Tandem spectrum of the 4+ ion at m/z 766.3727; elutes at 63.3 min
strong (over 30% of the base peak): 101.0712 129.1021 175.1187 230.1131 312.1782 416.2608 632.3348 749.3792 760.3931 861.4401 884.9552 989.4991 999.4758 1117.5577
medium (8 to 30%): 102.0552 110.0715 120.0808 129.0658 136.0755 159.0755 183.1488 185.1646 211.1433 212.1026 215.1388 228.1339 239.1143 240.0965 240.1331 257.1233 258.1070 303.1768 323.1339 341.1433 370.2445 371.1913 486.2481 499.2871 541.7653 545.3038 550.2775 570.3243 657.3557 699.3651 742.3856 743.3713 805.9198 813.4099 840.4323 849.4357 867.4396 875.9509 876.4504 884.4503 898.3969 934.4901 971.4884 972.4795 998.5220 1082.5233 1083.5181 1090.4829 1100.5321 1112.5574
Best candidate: ASSTAAPIEYNELLHTNPAALGAEDVDHR [0.60] / none of these [0.40]
Measured neutral mass: 3061.462 Da
Matched peaks: E immonium (102.0552), H immonium (110.0715), Y immonium (136.0755), b2+ (159.0755), y1+ (175.1187), y2+ (312.1782), y10++ (541.7653), b8+ (699.3651), y8+ (898.3969), y10+ (1082.5233), y10+ iso1 (1083.5181)

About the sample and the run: Sample species: Drosophila melanogaster. Digestion enzyme: trypsin. How were the spectra acquired? On Q Exactive, using HCD.